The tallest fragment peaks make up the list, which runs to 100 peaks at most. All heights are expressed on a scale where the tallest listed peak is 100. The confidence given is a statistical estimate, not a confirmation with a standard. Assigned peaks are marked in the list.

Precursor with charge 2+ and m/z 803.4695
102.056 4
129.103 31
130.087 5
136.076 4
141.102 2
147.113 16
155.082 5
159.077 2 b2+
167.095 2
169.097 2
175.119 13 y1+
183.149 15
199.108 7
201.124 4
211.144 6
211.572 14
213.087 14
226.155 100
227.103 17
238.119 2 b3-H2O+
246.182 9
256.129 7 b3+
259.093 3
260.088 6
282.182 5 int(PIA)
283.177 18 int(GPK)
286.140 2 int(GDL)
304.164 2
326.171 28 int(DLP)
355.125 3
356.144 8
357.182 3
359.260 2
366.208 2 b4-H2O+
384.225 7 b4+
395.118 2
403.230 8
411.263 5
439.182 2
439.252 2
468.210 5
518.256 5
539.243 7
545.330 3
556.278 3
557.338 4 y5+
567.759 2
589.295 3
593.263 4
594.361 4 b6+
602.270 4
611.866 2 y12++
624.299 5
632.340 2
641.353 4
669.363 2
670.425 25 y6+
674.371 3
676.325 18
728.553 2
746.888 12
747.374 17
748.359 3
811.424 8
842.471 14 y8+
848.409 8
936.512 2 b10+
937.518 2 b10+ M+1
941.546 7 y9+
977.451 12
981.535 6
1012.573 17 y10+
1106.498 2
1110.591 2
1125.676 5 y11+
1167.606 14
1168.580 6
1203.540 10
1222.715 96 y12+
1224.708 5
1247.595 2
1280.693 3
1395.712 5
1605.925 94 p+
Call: TGPKPIAVGDLPVSVR
Probability: 99%
Error: -0.3 ppm
Explained intensity: 42%

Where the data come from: In terms of species, the sample is from Bacillus subtilis subsp. subtilis str. 168. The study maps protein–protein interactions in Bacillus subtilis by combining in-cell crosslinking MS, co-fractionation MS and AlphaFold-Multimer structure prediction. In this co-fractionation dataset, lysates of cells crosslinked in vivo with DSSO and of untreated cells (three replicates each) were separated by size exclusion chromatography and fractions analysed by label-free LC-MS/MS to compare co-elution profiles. B. subtilis 168 cells crosslinked in cell with DSSO or untreated, lysed, native size-exclusion co-fractionation, trypsin digestion, C18 cleanup; label-free LC-MS/MS on Q Exactive HF with Ultimate 3000, 90 min gradient; MaxQuant peak lists. Protease: trypsin.